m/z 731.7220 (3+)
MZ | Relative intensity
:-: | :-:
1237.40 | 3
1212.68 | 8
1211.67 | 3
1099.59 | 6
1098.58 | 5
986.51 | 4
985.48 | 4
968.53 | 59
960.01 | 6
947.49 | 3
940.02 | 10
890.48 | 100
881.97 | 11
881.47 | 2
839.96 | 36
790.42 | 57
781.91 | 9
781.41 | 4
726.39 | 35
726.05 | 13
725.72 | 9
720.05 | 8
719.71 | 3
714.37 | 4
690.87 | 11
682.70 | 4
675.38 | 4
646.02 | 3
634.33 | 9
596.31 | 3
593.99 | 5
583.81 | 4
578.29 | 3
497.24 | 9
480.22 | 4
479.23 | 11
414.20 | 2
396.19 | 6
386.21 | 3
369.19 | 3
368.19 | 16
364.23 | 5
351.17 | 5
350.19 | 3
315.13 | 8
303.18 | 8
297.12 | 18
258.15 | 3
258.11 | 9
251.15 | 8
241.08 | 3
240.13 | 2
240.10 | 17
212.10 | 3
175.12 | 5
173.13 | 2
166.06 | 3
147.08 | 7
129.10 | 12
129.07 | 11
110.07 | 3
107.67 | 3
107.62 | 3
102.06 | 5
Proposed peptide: EQGVTVQALTHEVVRNEQR (confidence 99%)
Chemical formula: C91H153N31O32
Monoisotopic mass: 2192.1298 Da
Precursor error: +6.6 ppm
Intensity explained: 74%
Backbone bonds with an ion: 12 of 18
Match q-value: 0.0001
From protein: 4Fe-4S dicluster domain-containing protein (SAMN02745219_02793, A0A1M6K6D8)
Position in protein: 64-82
Residues the ladder does not order: E1-Q2, H11-N16
What each peak is:
y1 +R: 175.12
y2 +Q: 303.18
y9++: 583.81
y10++ +T: 634.33
y11++ +L: 690.87
y12++ +A: 726.39
y13++ +Q: 790.42
y14++ +V: 839.96
y15++ +T: 890.48
y16++ +V: 940.02
y17++ +G: 968.53
y17+++: 646.02
b2 +EQ: 258.11
b3 +G: 315.13
b4 +V: 414.20
b16++: 881.47
y13-H2O++: 781.41
y13-NH3++: 781.91
y15-NH3++: 881.97
y17-NH3++: 960.01
b2-H2O: 240.10
b2-NH3: 241.08
b3-H2O: 297.12
b4-H2O: 396.19
b5-H2O: 497.24
b6-H2O: 596.31
a1: 102.06
a4: 386.21
precursor-H2O+++: 725.72
precursor-NH3+++: 726.05
int. GVT-H2O: 240.13
int. GVT: 258.15
immonium H: 110.07

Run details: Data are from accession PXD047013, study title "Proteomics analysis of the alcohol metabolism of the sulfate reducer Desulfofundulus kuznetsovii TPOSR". organism=Desulfofundulus sp. TPOSR. Sample details: strain: TPOSR (DSM 110707); genome: GCF_011393055.1; material: cells; treatment: lactate (20 mM) as electron donor; time: mid-exponential phase. The proteins had been digested by trypsin. MS2 spectra: HCD, acquired on Orbitrap Exploris 480.